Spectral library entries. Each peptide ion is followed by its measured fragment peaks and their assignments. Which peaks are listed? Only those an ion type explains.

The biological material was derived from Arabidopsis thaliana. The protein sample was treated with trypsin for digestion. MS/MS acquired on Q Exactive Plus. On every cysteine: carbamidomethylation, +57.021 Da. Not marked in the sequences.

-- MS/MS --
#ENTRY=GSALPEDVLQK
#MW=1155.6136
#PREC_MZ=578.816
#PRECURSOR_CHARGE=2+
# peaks
    101.0708 13.7 = imm Q
    102.0554 11.6 = imm E
    129.1027 79.4 = y1-H2O
    130.0864 22.5 = y1-NH3
    145.0604 7.6 = b2
    147.1122 41.8 = y1
    198.0865 100.0 = b3-H2O
    216.0984 39.7 = b3
    257.1614 4.8 = y2-H2O
    258.1429 11.3 = y2-NH3
    275.1693 6.1 = y2
    301.1880 20.8 = a4
    329.1829 10.2 = b4
    342.1316 11.0 = internal PED
    388.2559 11.6 = y3
    414.7250 19.5 = y7^2
    487.3265 7.3 = y4
    554.2820 12.8 = internal PEDVL
    602.3520 10.9 = y5
    731.3922 5.5 = y6
    828.4485 92.1 = y7
Certainty: firm, 99%